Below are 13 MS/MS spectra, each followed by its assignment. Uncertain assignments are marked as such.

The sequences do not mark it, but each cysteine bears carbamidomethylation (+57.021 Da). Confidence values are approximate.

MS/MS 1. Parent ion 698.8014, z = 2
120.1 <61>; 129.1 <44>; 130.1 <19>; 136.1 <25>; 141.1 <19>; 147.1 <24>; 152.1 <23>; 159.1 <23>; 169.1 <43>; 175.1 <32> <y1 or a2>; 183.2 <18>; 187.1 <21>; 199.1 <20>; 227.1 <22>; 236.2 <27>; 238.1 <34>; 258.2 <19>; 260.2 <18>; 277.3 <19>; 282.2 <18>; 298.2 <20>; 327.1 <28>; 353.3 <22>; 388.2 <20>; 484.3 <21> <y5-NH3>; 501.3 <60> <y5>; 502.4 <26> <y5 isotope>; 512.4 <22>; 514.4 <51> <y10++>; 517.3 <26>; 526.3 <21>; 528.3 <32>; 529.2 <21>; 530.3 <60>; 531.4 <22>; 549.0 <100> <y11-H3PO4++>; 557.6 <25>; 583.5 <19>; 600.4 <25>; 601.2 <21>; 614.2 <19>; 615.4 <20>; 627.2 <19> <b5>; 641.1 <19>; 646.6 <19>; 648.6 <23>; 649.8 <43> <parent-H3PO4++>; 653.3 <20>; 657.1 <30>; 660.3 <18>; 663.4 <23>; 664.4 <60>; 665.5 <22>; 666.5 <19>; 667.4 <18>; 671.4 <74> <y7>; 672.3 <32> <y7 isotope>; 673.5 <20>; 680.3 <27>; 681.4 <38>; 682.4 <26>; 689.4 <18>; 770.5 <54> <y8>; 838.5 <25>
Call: DSS[Phospho]PCVGLPAASR - moderate, 65%; alternatively DS[Phospho]SPCVGLPAASR - very weak, 35%
The peaks do not settle the modification site.
From protein: Gap junction gamma-2 protein (GJC2, Q5T442)
Species: Homo sapiens

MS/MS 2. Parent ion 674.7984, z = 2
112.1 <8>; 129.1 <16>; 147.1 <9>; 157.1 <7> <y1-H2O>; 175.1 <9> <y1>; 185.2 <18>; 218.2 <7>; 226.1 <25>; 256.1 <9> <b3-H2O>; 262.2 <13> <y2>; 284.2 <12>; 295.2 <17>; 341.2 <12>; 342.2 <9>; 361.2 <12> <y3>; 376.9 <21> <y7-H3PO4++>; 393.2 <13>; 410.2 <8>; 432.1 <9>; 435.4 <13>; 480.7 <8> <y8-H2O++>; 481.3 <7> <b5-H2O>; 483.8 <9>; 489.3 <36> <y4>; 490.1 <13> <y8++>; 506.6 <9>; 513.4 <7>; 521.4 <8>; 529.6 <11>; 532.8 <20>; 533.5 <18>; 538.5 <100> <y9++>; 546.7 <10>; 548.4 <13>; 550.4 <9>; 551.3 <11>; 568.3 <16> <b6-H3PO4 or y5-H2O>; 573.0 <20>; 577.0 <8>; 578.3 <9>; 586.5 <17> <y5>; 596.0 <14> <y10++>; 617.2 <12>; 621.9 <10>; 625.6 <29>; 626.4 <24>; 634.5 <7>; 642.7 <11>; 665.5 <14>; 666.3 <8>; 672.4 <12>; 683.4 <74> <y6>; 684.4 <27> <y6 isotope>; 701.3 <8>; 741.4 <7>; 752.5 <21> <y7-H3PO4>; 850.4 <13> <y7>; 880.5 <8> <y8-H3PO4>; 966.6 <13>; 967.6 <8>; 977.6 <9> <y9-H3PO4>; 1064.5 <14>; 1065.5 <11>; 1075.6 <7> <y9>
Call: ASDPQS[Phospho]PPQVSR - very strong, 99%
From protein: Serine/threonine-protein kinase TAO1 (TAOK1, Q7L7X3)
Species: Homo sapiens
Order taken from the database: A1-S2

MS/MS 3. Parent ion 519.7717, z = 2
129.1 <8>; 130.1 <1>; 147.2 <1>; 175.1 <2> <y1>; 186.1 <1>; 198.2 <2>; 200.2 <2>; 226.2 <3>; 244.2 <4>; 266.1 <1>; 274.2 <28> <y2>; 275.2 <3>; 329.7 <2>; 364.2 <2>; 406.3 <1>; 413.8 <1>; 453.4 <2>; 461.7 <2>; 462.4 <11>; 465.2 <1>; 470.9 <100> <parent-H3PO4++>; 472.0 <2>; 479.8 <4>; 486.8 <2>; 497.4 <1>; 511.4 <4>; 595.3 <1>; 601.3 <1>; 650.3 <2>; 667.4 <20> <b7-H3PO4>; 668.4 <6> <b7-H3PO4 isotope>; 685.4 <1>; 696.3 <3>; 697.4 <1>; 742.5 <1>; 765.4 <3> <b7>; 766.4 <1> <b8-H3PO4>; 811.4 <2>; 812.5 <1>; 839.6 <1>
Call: NTLIS[Phospho]GVVR - weak, 50%; alternatively NT[Phospho]LISGVVR - weak, 40%
The peaks do not settle the modification site.

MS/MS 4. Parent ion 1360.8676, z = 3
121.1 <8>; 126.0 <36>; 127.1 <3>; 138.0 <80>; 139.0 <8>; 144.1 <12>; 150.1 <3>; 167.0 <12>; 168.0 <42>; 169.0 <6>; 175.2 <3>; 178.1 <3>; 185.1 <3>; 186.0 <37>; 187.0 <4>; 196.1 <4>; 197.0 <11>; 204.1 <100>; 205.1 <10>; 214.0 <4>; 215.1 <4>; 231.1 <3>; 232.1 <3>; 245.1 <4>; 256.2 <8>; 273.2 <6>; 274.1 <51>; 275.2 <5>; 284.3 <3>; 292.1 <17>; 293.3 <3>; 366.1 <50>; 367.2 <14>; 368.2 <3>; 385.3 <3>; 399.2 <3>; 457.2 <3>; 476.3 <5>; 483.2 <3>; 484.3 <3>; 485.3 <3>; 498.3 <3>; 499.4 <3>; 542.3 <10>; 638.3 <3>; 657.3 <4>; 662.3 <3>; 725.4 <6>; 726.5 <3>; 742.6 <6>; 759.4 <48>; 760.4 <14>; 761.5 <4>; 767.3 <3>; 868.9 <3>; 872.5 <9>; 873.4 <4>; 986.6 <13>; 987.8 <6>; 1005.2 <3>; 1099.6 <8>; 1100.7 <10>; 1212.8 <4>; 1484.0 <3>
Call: no reliable match

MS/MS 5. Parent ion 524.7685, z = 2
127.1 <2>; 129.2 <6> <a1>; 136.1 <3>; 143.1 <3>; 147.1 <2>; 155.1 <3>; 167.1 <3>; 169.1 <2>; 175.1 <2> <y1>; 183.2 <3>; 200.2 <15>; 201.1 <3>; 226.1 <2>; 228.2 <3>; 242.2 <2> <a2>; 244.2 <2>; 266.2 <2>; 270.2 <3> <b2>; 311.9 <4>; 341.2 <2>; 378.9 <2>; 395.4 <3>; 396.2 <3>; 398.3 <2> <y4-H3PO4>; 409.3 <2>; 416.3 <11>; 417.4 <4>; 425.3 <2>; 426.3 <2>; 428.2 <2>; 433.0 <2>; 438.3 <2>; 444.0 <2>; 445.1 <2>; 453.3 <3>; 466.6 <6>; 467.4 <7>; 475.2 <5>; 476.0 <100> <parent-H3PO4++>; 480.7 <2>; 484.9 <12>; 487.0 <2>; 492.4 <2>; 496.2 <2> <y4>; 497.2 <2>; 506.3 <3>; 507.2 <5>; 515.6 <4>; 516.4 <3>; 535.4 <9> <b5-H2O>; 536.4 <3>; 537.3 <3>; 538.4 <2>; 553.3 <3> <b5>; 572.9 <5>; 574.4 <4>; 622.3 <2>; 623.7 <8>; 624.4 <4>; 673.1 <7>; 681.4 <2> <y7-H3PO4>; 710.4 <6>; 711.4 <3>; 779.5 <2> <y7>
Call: RLPVSPS[Phospho]GR - moderate, 70%; alternatively RLPVS[Phospho]PSGR - very weak, 25%
The peaks do not settle the modification site.
From protein: Ankyrin-2 (ANK2, Q01484)
Species: Homo sapiens

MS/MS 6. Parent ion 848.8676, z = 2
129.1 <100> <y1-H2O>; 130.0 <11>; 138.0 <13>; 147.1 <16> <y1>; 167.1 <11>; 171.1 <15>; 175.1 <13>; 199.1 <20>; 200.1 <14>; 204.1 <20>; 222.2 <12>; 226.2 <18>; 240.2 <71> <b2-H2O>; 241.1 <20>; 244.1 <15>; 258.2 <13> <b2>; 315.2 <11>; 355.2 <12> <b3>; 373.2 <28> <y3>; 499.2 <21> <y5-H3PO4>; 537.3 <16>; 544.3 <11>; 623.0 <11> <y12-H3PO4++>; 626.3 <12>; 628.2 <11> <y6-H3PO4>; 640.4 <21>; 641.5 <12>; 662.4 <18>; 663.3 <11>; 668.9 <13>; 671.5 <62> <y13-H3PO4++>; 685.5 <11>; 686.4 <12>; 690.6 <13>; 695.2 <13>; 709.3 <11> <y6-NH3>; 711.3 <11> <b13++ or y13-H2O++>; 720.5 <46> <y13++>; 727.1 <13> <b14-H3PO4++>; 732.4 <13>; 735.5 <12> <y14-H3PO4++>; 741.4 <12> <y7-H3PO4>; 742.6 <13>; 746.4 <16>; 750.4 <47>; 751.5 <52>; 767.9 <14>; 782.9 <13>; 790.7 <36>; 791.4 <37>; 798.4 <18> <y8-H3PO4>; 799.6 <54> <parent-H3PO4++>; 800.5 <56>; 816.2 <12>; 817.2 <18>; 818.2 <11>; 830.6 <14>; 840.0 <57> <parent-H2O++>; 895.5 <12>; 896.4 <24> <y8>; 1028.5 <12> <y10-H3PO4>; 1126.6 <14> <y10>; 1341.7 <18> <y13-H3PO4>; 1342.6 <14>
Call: EKPTDTEGLEGS[Phospho]PEK - very strong, 98%
From protein: Protein phosphatase 1 regulatory subunit 12B (PPP1R12B, O60237)
Species: Homo sapiens
Order taken from the database: E1-K2, T4-D5, T6-E7, G8-S12, P13-E14

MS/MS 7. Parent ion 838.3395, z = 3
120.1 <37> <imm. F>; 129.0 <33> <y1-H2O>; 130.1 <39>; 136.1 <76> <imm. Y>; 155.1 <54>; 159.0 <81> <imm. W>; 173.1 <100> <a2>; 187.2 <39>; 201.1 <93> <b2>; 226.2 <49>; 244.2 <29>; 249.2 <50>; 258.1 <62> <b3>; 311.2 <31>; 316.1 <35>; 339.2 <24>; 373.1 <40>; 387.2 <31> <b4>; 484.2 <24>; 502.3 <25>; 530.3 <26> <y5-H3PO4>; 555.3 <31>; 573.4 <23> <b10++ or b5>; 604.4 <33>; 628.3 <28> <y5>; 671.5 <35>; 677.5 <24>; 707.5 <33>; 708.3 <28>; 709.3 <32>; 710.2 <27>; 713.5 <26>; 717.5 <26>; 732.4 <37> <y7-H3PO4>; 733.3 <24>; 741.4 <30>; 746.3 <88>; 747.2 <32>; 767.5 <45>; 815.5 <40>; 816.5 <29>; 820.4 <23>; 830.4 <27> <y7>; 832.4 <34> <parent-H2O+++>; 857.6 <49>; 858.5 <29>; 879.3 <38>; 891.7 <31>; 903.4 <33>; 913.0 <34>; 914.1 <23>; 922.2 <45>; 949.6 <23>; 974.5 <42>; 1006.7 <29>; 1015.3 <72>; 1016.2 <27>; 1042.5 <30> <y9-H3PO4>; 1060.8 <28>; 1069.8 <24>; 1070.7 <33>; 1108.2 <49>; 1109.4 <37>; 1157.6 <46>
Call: AEGEWEDQEALDYFSDKES[Phospho]GK - strong, 90%; alternatively AEGEWEDQEALDYFS[Phospho]DKESGK - very weak, 10%
The peaks do not settle the modification site.
From protein: Bcl-2-associated transcription factor 1 (BCLAF1, Q9NYF8)
Species: Homo sapiens
Order taken from the database: A1-E2, W5-F14, S15-D16, K17-K21

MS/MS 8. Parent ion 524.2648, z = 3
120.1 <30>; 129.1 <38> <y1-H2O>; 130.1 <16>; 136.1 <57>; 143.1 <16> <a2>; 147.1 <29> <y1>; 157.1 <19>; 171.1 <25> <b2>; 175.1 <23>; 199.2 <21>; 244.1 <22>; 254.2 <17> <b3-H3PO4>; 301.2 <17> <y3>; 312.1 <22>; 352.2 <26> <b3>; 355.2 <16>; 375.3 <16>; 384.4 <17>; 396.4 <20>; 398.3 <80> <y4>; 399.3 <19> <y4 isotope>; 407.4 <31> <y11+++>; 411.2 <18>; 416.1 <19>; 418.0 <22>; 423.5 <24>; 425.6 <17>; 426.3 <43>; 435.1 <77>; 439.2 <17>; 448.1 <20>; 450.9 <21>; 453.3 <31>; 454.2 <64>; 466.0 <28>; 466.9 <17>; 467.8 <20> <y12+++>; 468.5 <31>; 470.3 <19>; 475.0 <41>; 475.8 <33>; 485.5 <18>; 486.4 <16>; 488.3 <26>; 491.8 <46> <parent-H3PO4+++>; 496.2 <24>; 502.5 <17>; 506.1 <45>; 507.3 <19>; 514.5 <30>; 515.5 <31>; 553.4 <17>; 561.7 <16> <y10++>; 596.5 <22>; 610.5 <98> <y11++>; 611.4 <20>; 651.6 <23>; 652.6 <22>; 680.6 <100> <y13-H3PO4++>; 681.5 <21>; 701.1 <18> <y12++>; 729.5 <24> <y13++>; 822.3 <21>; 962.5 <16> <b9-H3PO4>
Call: IGT[Phospho]PTRPCPLPPGK - very strong, 98%
From protein: Epidermal growth factor receptor substrate 15 (EPS15, P42566)
Species: Homo sapiens
Order taken from the database: T5-L10, P12-G13

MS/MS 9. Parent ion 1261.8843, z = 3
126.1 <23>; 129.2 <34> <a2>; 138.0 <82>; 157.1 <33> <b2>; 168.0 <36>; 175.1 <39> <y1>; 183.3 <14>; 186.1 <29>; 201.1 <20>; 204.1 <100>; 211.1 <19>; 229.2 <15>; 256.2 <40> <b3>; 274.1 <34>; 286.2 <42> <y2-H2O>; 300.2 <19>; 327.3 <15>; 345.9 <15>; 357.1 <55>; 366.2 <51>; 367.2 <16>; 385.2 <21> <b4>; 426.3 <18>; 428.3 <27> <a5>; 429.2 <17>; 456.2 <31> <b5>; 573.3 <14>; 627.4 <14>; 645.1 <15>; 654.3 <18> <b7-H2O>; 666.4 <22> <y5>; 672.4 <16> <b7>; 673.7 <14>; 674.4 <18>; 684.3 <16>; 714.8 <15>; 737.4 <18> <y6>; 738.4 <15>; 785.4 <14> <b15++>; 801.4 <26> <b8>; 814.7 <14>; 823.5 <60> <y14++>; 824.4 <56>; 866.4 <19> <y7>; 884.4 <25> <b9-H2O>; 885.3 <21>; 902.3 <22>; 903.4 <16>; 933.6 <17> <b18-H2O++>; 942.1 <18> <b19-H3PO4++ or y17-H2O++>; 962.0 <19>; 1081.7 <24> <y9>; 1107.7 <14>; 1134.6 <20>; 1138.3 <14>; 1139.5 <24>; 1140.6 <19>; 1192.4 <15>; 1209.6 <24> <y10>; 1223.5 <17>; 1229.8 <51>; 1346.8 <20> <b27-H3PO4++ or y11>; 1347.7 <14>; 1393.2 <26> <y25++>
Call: VGVEASEETPQTSSS[Phospho]SARPGTPSDHQSQEASQFER - very weak, 25%; alternatively VGVEASEETPQTSSSSARPGT[Phospho]PSDHQSQEASQFER - very weak, 20%; alternatively VGVEASEETPQTSS[Phospho]SSARPGTPSDHQSQEASQFER - very weak, 20%; alternatively VGVEASEETPQTS[Phospho]SSSARPGTPSDHQSQEASQFER - very weak, 20%
The peaks do not settle the modification site.
From protein: GRB10-interacting GYF protein 2 (GIGYF2, Q6Y7W6)
Species: Homo sapiens

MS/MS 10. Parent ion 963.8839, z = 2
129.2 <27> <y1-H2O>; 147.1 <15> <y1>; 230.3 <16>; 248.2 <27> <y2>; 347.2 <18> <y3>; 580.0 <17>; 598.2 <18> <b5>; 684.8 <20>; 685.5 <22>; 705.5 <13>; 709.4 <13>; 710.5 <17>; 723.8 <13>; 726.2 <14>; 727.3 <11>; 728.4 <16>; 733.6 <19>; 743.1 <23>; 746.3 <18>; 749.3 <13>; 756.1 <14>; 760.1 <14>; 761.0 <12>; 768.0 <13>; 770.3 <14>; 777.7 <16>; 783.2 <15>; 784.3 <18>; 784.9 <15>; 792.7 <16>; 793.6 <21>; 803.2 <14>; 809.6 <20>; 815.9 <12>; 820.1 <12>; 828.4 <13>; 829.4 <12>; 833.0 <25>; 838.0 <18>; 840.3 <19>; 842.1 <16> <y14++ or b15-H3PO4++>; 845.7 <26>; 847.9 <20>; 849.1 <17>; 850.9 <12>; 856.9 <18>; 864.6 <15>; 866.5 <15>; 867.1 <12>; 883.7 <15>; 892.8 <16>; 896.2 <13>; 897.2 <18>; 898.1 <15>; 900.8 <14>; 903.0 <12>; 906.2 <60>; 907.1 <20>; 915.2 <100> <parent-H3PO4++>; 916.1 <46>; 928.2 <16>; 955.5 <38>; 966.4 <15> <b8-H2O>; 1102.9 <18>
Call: EDTDHEEKAS[Phospho]NEDVTK - very strong, 99%
From protein: PC4 and SFRS1-interacting protein (PSIP1, O75475)
Species: Homo sapiens
Order taken from the database: E1-H5, E6-D13

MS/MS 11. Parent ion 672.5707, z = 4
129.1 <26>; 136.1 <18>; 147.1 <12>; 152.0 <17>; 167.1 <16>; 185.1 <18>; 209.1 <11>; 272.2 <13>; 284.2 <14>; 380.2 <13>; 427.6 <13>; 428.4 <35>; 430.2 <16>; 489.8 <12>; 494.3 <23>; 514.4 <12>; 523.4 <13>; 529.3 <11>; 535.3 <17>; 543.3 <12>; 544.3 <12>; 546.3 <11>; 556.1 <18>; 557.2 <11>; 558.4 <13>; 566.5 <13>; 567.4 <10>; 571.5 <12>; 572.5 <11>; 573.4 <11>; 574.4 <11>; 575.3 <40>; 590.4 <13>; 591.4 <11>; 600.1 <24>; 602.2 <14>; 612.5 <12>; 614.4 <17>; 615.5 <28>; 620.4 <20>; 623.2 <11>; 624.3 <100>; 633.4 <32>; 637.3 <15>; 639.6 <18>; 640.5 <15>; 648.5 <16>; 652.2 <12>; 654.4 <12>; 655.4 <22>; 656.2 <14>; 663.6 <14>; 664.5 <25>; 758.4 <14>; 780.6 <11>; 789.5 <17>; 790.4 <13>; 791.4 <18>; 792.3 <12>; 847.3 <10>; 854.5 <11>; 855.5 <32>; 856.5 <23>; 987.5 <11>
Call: not identified

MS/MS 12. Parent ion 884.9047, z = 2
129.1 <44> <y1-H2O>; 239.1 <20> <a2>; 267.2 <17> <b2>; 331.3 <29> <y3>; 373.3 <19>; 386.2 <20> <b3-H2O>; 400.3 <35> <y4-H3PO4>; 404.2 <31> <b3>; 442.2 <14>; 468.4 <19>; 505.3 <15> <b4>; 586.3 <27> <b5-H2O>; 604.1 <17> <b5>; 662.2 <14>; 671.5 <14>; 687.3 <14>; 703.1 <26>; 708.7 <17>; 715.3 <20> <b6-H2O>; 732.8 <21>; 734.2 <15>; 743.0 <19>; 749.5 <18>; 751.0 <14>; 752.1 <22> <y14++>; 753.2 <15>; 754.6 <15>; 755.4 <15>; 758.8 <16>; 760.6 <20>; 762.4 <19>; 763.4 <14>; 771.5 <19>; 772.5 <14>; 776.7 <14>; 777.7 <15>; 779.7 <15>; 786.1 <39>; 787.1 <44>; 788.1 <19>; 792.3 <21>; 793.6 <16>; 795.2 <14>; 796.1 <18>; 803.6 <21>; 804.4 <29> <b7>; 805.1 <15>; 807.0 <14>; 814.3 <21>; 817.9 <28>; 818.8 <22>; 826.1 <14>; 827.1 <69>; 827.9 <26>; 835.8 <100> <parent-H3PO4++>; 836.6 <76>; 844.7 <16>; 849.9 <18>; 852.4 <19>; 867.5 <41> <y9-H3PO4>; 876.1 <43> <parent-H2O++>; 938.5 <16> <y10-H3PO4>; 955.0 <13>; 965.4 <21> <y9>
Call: EHHTVEAPGGQKS[Phospho]PSK - strong, 90%; alternatively EHHTVEAPGGQKSPS[Phospho]K - very weak, 5%
The peaks do not settle the modification site.
From protein: Calmodulin-regulated spectrin-associated protein 2 (CAMSAP2, Q08AD1)
Species: Homo sapiens
Order taken from the database: E1-H2, E6-A7, P8-S13, P14-K16

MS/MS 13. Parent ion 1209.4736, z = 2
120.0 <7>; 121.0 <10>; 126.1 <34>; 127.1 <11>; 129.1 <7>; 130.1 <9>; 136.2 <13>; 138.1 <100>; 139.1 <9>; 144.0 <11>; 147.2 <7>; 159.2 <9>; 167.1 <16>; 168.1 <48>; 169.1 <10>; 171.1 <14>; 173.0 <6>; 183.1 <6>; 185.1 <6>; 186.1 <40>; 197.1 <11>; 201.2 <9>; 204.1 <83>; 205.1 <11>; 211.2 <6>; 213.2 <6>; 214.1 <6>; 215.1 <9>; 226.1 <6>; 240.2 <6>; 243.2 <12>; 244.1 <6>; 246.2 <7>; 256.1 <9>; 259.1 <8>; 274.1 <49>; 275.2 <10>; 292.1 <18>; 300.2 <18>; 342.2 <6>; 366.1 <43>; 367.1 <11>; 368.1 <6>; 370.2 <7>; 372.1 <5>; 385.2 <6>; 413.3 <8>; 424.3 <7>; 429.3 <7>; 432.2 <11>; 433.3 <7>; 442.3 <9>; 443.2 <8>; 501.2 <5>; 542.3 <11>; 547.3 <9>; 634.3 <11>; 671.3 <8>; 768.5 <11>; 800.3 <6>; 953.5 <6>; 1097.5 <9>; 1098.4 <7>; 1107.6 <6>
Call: no confident match

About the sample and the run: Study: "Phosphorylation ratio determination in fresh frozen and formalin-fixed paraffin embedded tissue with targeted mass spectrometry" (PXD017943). Material from Homo sapiens was analysed. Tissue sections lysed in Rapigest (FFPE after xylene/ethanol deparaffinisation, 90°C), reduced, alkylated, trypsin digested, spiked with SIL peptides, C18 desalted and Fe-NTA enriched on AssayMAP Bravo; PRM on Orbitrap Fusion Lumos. Note that the instrument was Orbitrap Fusion Lumos. Low-resolution MS/MS; allow 0.5 m/z on fragment masses.